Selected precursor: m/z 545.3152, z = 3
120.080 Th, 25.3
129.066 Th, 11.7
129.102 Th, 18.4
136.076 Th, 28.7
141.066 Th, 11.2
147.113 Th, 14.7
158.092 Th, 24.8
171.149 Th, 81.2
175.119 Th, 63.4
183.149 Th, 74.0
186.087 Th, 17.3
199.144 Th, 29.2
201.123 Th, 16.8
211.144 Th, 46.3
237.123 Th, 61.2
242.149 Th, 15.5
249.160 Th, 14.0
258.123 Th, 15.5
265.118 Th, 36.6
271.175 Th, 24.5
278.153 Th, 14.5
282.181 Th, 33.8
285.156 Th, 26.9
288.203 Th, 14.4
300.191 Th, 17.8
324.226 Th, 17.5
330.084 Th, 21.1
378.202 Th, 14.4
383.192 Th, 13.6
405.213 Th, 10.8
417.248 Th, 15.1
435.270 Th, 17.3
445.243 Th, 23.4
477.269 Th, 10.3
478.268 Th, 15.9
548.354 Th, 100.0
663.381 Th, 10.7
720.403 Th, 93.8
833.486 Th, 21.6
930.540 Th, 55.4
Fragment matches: 175.12 = y1 +R, 288.20 = y2 +L, 435.27 = y3 +F, 548.35 = y4 +L, 663.38 = y5 +D, 720.40 = y6 +G, 833.49 = y7 +L, 417.25 = y7^2, 930.54 = y8 +P, 199.14 = b2 +VV, 300.19 = b3 +T, 158.09 = y1-NH3, 271.18 = y2-NH3, 282.18 = b3-H2O, 445.24 = b4-H2O, 171.15 = a2, 183.15 = int PL-CO, 201.12 = int VT, 211.14 = int PL, 237.12 = int TY-CO, 242.15 = int LQ, 265.12 = int TY, 378.20 = int TYL, 383.19 = int PLGD, 405.21 = int YLQ, 477.27 = int VTYL, 120.08 = imm. F, 136.08 = imm. Y
Potential peptides: {"VVTYLQPLGDLFLR": "99%"}
PTMs: none
Elemental formula: C78H124N18O20
Calculated mass: 1632.9239 Da
Precursor mass error: -0.1 ppm
Share of listed intensity explained: 83%
Neutral mass: 1632.924 Da

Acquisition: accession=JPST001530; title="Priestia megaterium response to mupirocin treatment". The sample analysed here came from Priestia megaterium NBRC 15308 = ATCC 14581. Recorded for this sample: strain: NBRC 15308 (ATCC 14581). Digestion was done with trypsin. Instrument for these spectra: Q Exactive.